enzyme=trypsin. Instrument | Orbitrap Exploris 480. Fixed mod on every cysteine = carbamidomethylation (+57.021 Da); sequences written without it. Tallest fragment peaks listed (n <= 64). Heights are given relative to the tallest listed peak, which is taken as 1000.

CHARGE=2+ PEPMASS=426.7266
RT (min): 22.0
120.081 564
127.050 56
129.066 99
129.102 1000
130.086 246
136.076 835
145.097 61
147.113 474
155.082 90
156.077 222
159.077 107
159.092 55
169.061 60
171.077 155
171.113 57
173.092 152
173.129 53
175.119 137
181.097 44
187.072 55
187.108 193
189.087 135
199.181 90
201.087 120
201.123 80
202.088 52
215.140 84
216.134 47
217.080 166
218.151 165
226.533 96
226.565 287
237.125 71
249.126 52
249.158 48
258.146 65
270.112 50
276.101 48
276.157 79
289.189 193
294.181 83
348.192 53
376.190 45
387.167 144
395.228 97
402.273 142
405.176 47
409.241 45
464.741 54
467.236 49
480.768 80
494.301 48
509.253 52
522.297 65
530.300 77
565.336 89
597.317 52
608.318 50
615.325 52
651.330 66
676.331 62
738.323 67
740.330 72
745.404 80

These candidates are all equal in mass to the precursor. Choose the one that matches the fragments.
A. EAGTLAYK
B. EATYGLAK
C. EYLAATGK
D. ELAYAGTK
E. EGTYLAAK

EGTYLAAK, candidate E. Number of matched b and y ions: 3 for A, 3 for B, 1 for C, 1 for D and 6 for E.

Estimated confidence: 99%
Fragment ions:
  129.102 y1-H2O
  136.076 immonium Y
  147.113 y1
  130.086 y1-NH3
  289.189 y3
  218.151 y2
  402.273 y4
  159.077 a2
  565.336 y5
  201.123 y2-NH3
  169.061 b2-H2O
  187.072 b2
  348.192 int. YLA
  270.112 b3-H2O